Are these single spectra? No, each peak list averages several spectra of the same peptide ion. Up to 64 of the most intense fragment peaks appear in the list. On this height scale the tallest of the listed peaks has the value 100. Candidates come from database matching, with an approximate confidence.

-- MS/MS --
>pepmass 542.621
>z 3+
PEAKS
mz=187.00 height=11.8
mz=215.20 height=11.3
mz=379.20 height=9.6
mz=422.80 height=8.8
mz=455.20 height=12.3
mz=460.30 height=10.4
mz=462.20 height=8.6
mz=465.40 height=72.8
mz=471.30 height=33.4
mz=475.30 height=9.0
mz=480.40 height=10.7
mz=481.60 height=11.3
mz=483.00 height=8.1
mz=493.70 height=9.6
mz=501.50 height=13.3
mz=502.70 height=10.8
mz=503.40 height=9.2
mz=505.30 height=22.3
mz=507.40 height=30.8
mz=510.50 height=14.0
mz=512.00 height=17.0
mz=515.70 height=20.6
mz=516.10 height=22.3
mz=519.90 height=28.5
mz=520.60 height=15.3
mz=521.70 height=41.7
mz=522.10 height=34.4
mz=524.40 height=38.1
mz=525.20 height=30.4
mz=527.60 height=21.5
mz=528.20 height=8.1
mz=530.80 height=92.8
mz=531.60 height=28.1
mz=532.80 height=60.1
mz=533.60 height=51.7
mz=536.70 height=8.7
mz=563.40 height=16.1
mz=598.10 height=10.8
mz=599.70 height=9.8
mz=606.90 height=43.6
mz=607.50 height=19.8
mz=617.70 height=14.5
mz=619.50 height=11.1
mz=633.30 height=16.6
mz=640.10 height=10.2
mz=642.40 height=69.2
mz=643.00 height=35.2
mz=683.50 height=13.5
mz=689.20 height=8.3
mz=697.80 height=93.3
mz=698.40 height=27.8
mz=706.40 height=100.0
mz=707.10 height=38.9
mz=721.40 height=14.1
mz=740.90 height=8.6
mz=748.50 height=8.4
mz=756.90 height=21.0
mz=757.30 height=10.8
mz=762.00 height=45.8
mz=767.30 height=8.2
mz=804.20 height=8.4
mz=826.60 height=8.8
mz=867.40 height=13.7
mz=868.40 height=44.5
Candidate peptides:
1. LTQASSPHTQISLDK - 99%
PTMs: none
Chemical formula: C69H116N20O25
Calculated monoisotopic mass: 1624.8420 Da
Explained intensity: 22%
Bond coverage: 7 of 14
From protein: Cohesin subunit psc3 (psc3, O13816)
Residues: 891-905
Species: Schizosaccharomyces pombe
Stretches of unproven order: H8-K15
Assigned peaks:
- y13++, 706.40
- y12++, 642.40
- y11++, 606.90
- y8++, 471.30
- y9++, 519.90
- y14++, 756.90
- y10++, 563.40
- b2, 215.20
- prec-H2O+++, 536.70
- y4 or b9++, 462.20

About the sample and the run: Material from Schizosaccharomyces pombe was analysed. Fragmentation by CID. Fragments were measured at unit resolution, so match them within 0.5 m/z.